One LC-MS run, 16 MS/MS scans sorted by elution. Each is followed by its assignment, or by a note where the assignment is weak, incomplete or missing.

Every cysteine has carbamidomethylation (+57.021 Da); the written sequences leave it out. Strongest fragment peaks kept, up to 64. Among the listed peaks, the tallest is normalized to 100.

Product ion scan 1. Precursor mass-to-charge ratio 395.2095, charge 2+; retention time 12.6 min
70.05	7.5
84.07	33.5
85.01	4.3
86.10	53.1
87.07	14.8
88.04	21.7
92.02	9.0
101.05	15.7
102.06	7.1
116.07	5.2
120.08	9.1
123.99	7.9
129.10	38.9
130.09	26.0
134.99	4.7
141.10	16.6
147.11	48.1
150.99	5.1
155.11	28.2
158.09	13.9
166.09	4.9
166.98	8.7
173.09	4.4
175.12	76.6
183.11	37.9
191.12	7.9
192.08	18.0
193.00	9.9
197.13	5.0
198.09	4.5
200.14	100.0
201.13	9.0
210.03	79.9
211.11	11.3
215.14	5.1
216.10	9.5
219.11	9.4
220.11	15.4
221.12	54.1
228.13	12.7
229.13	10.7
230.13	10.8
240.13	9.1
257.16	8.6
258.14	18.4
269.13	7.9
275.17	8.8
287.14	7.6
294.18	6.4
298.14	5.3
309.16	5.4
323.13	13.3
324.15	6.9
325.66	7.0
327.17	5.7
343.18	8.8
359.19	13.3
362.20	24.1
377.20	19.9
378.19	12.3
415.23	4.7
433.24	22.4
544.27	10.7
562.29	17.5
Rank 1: NLEASQK
Confidence: 0.95
Annotation:
ion	m/z
Imm-L/I	86.10
Imm-E	102.06
y1-18	129.10
y1-17	130.09
y1	147.11
a2	200.14
b2-17	211.11
b2	228.13
y2-18	257.16
y2-17	258.14
internal ASQ-18	269.13
y2	275.17
internal ASQ	287.14
y3	362.20
y4-18	415.23
y4	433.24
y5-18	544.27
y5	562.29

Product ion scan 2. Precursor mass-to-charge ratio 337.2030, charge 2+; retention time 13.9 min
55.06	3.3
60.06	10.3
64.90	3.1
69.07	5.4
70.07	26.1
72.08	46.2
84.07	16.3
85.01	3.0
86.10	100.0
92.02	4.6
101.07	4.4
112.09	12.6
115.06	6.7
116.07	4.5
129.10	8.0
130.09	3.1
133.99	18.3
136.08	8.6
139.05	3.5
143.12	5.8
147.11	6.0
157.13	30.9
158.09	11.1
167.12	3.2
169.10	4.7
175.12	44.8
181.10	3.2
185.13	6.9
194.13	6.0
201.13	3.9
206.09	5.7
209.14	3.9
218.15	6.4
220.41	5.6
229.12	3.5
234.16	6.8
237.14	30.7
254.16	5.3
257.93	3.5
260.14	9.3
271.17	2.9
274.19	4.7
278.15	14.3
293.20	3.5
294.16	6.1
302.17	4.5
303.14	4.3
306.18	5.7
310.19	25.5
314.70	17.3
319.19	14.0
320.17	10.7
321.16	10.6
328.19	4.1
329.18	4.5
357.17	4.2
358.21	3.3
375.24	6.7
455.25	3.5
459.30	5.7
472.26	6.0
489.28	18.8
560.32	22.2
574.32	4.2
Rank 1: LAGASVR
Confidence: 0.40
Annotation:
ion	m/z
Imm-V	72.08
Imm-L/I	86.10
Imm-R-17	112.09
y1-17	158.09
b2-18	167.12
y1	175.12
b2	185.13
y2	274.19
y5-17	472.26
y5	489.28
y6	560.32

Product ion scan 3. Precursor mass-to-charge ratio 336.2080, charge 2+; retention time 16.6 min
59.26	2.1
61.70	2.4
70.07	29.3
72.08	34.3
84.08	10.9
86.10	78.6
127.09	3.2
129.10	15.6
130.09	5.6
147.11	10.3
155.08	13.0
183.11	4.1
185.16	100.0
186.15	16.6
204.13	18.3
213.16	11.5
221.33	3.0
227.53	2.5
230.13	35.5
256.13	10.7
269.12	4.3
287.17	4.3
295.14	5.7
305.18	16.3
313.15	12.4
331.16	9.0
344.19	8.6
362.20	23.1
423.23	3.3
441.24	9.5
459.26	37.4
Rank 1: LVPGTGK
Confidence: 0.85
Annotation:
ion	m/z
Imm-P	70.07
Imm-V	72.08
Imm-K-17	84.08
Imm-L/I	86.10
internal PG-28	127.09
y1-18	129.10
y1-17	130.09
y1	147.11
internal PG	155.08
a2	185.16
y2	204.13
b2	213.16
y5^2+	230.13
internal PGT	256.13
y3-18	287.17
y3	305.18
y4-18	344.19
y4	362.20
y5-18	441.24
y5	459.26

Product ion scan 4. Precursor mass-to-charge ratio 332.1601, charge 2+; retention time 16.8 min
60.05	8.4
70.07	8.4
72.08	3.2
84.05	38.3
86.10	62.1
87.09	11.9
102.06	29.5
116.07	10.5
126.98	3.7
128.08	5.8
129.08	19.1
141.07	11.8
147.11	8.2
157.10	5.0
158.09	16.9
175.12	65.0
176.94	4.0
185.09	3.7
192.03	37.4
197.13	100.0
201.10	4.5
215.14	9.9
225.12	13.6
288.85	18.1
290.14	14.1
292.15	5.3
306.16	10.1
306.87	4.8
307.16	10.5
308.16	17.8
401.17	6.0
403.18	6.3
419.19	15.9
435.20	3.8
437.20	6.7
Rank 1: unknown

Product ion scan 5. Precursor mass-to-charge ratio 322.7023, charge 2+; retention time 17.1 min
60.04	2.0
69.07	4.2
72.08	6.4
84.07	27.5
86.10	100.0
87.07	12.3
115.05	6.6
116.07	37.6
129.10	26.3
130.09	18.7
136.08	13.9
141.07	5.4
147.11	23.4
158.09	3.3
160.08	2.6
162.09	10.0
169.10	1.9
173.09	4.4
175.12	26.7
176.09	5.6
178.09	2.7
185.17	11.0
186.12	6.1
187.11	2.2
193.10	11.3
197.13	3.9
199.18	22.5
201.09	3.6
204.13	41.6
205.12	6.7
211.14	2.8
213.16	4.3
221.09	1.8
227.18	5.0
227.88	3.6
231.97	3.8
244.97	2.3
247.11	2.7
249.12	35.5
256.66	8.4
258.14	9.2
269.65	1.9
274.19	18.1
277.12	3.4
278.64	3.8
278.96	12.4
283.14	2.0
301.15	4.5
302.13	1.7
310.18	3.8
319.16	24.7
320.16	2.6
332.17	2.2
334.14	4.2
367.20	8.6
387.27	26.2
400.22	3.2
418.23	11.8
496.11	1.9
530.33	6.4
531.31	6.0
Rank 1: unknown

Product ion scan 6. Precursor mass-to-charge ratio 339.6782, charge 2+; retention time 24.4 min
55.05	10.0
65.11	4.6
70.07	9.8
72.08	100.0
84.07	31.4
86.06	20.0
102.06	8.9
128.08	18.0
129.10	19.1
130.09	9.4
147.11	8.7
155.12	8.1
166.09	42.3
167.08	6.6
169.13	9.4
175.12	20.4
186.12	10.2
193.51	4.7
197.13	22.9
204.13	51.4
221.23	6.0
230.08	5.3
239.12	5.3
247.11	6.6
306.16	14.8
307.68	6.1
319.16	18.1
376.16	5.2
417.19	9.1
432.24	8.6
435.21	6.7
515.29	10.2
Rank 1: no reliable match

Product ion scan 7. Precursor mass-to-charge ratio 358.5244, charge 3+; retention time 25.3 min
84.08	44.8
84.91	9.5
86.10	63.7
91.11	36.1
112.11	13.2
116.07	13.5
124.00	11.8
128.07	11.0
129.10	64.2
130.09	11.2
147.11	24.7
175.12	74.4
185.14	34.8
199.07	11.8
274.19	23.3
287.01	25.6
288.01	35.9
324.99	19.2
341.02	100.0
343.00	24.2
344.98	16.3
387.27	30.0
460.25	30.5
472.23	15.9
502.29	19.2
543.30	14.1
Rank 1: none found

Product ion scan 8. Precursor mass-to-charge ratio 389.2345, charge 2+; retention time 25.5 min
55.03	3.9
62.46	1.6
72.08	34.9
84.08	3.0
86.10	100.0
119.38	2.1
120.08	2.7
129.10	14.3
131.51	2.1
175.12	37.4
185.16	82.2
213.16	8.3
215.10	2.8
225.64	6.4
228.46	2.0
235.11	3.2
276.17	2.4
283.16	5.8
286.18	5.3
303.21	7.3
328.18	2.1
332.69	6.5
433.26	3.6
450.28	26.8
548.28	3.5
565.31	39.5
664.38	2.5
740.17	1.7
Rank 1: none found

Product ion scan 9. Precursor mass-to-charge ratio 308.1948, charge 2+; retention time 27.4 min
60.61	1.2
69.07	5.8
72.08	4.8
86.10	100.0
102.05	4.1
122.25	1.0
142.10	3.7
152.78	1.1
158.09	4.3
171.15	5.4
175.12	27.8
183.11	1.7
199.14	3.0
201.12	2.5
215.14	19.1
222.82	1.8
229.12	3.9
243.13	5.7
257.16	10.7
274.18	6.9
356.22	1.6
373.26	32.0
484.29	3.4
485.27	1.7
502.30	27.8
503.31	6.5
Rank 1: unidentified

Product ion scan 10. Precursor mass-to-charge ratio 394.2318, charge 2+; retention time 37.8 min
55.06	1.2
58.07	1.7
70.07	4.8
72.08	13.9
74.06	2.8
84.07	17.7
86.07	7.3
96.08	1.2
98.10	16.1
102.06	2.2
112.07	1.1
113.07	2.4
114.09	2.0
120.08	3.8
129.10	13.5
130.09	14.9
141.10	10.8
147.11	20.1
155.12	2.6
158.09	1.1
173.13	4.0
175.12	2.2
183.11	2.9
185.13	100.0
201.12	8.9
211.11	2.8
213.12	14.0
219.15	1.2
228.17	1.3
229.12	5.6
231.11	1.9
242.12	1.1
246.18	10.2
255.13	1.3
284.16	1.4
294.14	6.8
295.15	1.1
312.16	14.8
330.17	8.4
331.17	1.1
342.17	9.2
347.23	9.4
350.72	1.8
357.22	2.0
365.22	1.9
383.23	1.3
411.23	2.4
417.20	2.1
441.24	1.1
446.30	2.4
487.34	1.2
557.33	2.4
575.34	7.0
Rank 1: unknown

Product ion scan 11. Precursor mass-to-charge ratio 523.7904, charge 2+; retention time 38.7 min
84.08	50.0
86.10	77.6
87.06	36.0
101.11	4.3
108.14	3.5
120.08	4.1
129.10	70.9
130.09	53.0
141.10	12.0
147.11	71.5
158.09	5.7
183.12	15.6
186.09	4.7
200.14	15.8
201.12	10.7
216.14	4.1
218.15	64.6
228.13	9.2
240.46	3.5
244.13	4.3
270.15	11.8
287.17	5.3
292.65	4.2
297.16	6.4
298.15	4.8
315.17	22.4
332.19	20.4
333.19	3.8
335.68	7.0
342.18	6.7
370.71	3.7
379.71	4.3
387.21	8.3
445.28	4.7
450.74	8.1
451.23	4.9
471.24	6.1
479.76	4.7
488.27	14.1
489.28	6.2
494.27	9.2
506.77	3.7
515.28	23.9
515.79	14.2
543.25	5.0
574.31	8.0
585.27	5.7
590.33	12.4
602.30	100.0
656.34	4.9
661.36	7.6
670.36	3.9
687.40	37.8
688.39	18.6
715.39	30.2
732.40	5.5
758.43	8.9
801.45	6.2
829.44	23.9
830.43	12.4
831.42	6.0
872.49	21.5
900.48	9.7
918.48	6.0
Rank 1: no peptide assigned

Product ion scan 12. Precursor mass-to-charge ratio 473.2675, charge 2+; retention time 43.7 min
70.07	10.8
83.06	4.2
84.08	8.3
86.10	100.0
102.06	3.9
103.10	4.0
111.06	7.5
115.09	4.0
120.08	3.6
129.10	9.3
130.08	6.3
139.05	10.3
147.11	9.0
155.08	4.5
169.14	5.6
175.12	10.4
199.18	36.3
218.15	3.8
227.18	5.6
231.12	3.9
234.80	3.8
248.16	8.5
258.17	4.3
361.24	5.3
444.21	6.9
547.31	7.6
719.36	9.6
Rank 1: unassigned

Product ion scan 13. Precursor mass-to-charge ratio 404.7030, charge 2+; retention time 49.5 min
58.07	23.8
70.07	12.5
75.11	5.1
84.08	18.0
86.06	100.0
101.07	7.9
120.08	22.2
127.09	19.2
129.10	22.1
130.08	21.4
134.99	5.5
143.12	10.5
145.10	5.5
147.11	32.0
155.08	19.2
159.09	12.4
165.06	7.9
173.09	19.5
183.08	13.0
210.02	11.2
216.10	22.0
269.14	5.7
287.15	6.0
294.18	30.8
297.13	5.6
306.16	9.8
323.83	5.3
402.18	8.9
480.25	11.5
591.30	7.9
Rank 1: none found

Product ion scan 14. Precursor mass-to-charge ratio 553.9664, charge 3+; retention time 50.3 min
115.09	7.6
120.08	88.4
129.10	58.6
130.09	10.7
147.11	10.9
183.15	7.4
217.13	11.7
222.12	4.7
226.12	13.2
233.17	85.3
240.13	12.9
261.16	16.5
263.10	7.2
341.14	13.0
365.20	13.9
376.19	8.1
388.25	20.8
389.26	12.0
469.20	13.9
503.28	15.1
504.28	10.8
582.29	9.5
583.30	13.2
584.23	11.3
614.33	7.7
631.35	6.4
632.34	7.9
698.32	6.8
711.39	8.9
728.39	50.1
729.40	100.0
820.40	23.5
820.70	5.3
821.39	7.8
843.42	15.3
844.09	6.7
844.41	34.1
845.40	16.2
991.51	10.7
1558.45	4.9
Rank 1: not identified

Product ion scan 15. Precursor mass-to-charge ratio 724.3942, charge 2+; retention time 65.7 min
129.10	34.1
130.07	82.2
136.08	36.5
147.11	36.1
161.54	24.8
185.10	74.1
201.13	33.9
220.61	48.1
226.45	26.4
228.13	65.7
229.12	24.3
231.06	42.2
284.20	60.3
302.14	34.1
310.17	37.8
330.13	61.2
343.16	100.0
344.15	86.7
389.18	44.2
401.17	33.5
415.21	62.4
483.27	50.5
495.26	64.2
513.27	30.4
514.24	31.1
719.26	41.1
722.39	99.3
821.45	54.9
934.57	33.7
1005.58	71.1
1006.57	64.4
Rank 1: unidentified

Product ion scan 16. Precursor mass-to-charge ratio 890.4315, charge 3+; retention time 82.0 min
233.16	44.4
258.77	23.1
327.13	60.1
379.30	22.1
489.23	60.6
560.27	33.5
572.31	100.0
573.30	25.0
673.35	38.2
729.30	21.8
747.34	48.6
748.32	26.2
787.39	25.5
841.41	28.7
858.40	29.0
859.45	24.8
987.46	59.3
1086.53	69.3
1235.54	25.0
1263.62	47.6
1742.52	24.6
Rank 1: no confident match

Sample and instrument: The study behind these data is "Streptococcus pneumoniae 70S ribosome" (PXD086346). Species of origin: Streptococcus pneumoniae TIGR4. The study checks for ribosomal protein bL27 and its N-terminal processing in purified 70S ribosomes of Streptococcus pneumoniae. Ribosomes from wild-type TIGR4 are compared with those from a TIGR4 mutant lacking the Prp protease, one run each. The sample: strain: TIGR4; material: purified 70S ribosome; genotype: wild type; extract: in-gel trypsin digest, three gel slices. Proteins were digested with trypsin. What were the spectra measured on? Q Exactive HF.